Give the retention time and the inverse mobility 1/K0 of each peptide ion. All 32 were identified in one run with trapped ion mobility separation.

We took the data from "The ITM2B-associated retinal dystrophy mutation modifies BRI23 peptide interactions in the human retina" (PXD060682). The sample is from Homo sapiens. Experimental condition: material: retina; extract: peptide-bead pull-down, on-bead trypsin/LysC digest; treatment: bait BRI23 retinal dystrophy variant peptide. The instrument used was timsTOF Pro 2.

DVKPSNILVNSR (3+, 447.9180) RT 18.7 min; 1/K0 = 0.792
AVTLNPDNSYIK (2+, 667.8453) RT 22.2 min; 1/K0 = 0.999
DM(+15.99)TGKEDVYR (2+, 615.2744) RT 10.1 min; 1/K0 = 0.908
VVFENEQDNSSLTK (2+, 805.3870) RT 16.8 min; 1/K0 = 1.055
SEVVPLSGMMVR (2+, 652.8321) RT 32.7 min; 1/K0 = 0.950
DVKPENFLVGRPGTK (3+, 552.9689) RT 22.8 min; 1/K0 = 0.840
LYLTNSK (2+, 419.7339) RT 12.2 min; 1/K0 = 0.782
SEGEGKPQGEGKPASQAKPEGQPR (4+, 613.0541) RT 5.3 min; 1/K0 = 0.897
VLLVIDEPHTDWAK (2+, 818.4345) RT 32.2 min; 1/K0 = 1.092
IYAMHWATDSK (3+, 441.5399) RT 21.4 min; 1/K0 = 0.802
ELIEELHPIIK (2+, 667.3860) RT 30.8 min; 1/K0 = 1.001
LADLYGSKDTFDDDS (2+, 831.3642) RT 23.5 min; 1/K0 = 1.052
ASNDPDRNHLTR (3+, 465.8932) RT 5.4 min; 1/K0 = 0.753
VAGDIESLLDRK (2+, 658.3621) RT 30.1 min; 1/K0 = 0.986
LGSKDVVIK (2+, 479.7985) RT 11.0 min; 1/K0 = 0.837
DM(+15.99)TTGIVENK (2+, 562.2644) RT 15.1 min; 1/K0 = 0.885
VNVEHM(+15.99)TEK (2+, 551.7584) RT 8.7 min; 1/K0 = 0.861
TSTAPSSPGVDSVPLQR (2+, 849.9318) RT 19.5 min; 1/K0 = 1.072
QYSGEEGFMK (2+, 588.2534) RT 16.1 min; 1/K0 = 0.908
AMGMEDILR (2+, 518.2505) RT 29.9 min; 1/K0 = 0.851
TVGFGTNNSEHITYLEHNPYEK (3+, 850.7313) RT 25.2 min; 1/K0 = 1.087
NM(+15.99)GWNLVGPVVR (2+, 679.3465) RT 32.7 min; 1/K0 = 0.954
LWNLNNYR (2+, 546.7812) RT 28.5 min; 1/K0 = 0.890
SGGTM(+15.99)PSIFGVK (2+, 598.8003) RT 31.8 min; 1/K0 = 0.912
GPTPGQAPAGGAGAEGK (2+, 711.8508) RT 8.0 min; 1/K0 = 0.948
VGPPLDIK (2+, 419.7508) RT 21.5 min; 1/K0 = 0.759
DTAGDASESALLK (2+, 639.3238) RT 18.0 min; 1/K0 = 0.934
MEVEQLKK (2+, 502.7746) RT 10.2 min; 1/K0 = 0.836
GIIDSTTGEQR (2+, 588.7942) RT 12.1 min; 1/K0 = 0.893
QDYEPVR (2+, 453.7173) RT 9.4 min; 1/K0 = 0.826
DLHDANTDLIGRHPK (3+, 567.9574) RT 13.3 min; 1/K0 = 0.813
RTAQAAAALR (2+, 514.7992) RT 7.7 min; 1/K0 = 0.882